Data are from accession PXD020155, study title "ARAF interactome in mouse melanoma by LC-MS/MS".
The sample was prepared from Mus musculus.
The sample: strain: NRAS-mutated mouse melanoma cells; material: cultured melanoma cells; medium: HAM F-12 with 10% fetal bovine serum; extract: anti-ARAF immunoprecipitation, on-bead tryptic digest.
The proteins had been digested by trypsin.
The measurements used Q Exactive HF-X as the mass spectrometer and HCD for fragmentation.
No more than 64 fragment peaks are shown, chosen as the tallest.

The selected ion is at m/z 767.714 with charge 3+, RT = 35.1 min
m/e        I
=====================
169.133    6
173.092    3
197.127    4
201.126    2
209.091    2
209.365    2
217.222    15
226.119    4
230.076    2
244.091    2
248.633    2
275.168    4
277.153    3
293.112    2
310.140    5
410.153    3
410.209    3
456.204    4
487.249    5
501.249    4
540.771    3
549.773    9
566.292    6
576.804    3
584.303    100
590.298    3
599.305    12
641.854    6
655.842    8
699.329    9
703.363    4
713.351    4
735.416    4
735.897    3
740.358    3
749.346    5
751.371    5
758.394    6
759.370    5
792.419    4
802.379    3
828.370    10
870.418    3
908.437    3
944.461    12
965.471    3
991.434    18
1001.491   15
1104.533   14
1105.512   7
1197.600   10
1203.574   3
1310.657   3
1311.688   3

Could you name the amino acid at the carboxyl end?
Lysine, K.

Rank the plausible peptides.
KTEKEAAGEGPVLYEDPPDQK (99%)

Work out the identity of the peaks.
275.17 = y2; 487.25 = y4; 584.30 = y5; 699.33 = y6; 828.37 = y7; 991.43 = y8; 1104.53 = y9; 1203.57 = y10; 758.39 = b7; 944.46 = b9; 1001.49 = b10; 501.25 = b10^2; 549.77 = b11^2; 1197.60 = b12; 599.31 = b12^2; 655.84 = b13^2; 566.29 = y5-H2O; 540.77 = b11-H2O^2; 590.30 = b12-H2O^2; 169.13 = int(PV-CO); 197.13 = int(PV); 244.09 = int(DQ); 277.15 = int(LY); 293.11 = int(YE); 310.14 = int(DPP)

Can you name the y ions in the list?
y2, y4, y5, y6, y7, y8, y9 and y10.

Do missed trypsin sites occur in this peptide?
After K1 and K4; 2 in total.

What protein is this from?
DNA repair nuclease/redox regulator APEX1 (Apex1, P28352), residues 31 to 51.